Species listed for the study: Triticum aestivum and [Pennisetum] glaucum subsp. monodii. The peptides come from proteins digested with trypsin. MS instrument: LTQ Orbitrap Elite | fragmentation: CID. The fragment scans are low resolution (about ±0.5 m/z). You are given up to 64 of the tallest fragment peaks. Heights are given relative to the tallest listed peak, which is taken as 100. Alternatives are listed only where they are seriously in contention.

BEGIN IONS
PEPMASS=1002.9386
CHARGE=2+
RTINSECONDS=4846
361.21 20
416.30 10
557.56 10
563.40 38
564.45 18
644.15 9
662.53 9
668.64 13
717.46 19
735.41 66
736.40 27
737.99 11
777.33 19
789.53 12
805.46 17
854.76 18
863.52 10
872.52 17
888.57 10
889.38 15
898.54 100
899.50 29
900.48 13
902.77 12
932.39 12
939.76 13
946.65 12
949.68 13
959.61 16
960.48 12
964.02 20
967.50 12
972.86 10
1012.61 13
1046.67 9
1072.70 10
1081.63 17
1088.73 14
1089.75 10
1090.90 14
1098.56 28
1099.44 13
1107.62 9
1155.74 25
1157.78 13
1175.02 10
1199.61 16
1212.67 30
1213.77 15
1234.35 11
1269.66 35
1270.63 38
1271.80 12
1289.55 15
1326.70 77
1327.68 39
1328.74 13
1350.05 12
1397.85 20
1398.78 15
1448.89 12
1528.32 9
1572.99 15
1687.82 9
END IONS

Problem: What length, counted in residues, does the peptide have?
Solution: It contains 20 residues.

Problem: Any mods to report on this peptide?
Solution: Negative.

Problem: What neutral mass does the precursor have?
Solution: Neutral mass = 2 × (m/z − 1.00728) = 2003.863 Da.

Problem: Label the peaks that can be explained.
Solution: 361.21 = y2 +WR, 563.40 = y4 +TT, 735.41 = y6 +GD, 898.54 = y7 +Y, 1098.56 = y9 +SI, 1155.74 = y10 +G, 1212.67 = y11 +G, 1269.66 = y12 +G, 1326.70 = y13 +G, 1397.85 = y14 +A, 872.52 = y18^2, 736.40 = b8, 1107.62 = b13, 1270.63 = b14 +Y, 717.46 = y6-H2O, 1081.63 = y9-NH3, 416.30 = b4-H2O, 889.38 = b11-H2O, 564.45 = y4 isotope, 899.50 = y7 isotope, 1099.44 = y9 isotope, 1213.77 = y11 isotope, 1271.80 = b14 isotope, 1398.78 = y14 isotope

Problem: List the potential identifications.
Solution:
1. NFGDSSAGGGGSIYGDTTWR (firm)